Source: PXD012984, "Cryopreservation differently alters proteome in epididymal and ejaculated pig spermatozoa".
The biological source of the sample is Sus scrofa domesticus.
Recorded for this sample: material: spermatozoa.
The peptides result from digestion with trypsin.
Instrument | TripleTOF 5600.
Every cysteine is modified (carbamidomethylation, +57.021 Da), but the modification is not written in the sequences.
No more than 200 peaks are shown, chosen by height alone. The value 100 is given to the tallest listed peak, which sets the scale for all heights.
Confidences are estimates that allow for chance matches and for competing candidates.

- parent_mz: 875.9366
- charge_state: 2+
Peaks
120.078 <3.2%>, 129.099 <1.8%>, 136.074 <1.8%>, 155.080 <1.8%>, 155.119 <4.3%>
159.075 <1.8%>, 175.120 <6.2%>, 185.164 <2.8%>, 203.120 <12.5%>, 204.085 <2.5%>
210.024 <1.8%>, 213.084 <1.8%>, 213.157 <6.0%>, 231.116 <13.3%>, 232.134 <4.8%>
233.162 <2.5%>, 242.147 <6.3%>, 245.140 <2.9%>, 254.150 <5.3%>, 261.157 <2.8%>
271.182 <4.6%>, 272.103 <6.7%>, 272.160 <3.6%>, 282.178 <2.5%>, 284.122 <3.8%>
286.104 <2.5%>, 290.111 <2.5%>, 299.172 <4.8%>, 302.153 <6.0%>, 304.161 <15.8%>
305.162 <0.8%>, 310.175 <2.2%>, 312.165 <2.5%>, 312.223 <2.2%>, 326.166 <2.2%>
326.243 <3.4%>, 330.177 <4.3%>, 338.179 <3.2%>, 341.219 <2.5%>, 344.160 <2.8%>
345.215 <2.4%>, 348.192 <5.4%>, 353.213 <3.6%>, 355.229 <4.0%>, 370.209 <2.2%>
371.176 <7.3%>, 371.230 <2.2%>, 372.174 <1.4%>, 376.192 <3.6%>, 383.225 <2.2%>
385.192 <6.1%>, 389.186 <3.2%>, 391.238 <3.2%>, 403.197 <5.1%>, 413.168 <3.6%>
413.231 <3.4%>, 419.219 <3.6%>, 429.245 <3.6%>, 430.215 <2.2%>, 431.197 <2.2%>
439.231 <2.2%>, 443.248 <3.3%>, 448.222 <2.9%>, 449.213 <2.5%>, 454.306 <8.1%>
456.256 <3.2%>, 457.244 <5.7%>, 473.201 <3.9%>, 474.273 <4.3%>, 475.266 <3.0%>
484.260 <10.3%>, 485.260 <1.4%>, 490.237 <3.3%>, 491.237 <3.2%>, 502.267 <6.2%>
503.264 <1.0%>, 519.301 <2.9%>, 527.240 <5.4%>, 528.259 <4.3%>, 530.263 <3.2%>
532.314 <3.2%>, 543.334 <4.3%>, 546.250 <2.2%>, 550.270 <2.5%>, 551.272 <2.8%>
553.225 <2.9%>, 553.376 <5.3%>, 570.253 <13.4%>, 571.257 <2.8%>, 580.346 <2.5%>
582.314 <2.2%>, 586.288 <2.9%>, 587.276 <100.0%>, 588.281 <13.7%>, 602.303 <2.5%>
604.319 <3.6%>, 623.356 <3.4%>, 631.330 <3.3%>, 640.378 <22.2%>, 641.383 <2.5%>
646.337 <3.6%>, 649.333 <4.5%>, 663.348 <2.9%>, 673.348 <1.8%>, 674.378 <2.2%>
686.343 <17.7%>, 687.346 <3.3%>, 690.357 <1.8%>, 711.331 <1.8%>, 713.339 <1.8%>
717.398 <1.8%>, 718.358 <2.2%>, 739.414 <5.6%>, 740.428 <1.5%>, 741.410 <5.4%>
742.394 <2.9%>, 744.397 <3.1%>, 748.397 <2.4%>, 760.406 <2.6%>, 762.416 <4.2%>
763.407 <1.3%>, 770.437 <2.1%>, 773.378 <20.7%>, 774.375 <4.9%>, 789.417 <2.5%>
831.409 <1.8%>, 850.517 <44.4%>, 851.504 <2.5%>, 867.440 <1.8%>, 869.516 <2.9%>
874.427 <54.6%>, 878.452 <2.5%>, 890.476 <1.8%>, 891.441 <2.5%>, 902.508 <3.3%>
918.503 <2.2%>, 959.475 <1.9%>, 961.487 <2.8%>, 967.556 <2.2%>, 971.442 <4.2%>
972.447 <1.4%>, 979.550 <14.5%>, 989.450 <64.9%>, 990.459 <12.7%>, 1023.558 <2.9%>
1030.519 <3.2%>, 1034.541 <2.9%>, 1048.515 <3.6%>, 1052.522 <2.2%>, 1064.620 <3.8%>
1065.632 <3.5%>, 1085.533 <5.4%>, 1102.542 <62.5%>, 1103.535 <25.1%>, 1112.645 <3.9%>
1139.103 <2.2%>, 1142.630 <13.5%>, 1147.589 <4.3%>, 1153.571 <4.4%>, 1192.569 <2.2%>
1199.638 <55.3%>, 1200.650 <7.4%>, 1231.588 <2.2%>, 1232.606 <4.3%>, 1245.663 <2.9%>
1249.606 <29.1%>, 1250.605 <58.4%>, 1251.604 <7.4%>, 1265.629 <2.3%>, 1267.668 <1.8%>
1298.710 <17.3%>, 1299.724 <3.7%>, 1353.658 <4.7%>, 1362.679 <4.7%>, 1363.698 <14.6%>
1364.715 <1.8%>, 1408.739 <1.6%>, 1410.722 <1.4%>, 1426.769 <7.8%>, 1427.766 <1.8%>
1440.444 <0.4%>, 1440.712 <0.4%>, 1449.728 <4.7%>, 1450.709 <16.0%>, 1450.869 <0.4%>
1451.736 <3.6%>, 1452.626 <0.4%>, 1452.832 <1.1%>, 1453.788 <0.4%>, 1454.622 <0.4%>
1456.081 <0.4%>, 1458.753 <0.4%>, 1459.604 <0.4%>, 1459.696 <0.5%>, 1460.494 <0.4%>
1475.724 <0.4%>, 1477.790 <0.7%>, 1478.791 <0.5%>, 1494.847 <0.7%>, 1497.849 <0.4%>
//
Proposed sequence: VMASLFLDTSVPGEER, near certain, 99%
Mods: none; Elemental formula: C76H123N19O26S; Matched intensity: 40%; Cleavages seen: 11 of 15; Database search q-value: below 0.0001; Observed mass: 1749.859 Da; Residues the ladder does not order: V1-M2, D8-T9, P12-E14
Fragment assignments:
immonium F: 120.078
PG internal: 155.080
AS internal: 159.075
y1+: 175.120
a2+: 203.120
b2+: 231.116
VPG internal: 254.150
ASL internal: 272.160
PGE internal: 284.122
b3+: 302.153
y2+: 304.161
y2+ isotope: 305.162
SLF internal: 348.192
b4-H2O+: 371.176
b4+: 389.186
MASL internal: 403.197
PGEE internal: 413.168
y4-NH3+: 473.201
a5+: 474.273
b5-H2O+: 484.260
b5-H2O+ isotope: 485.260
b5+: 502.267
y5-NH3+: 570.253
y5-NH3+ isotope: 571.257
y5+: 587.276
y5+ isotope: 588.281
b6-H2O+: 631.330
b6+: 649.333
y12-NH3++: 673.348
y6+: 686.343
y6+ isotope: 687.346
b7-H2O+: 744.397
b7+: 762.416
y7+: 773.378
y7+ isotope: 774.375
parent-NH3++: 867.440
y9-H2O+: 971.442
y9-H2O+ isotope: 972.447
y9+: 989.450
y9+ isotope: 990.459
y10+: 1102.542
y11-H2O+: 1231.588
y11+: 1249.606
y12+: 1362.679
y13+: 1449.728